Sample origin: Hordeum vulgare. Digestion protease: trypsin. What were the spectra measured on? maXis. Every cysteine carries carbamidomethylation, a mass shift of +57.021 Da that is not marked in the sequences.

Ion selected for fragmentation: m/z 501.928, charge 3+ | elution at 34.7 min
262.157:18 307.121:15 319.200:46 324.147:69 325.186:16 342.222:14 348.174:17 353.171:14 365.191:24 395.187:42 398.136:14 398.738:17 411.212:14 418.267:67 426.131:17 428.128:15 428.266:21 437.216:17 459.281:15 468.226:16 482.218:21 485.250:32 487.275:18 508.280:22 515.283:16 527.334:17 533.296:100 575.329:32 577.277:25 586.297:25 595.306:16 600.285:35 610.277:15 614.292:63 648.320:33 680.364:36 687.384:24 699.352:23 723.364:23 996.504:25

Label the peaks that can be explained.
319.200 y3
418.267 y4
533.296 y5
680.364 y6
996.504 y10
595.306 b5
723.364 b7
515.283 y5-H2O
411.212 y8-NH3(2+)
648.320 b6-H2O
395.187 int. AWH
482.218 int. AWHS

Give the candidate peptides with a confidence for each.
1. LAWHSAGTFDVATK, near certain, 99%

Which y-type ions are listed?
y3, y4, y5, y6 and y10.

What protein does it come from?
L-ascorbate peroxidase (LOC123424584, A0A8I6WGH5), residues 40 to 53.

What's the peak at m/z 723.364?
The ion b7 gives the peak at m/z 723.364; it corresponds to the first 7 residues (LAWHSAG), charge 1+.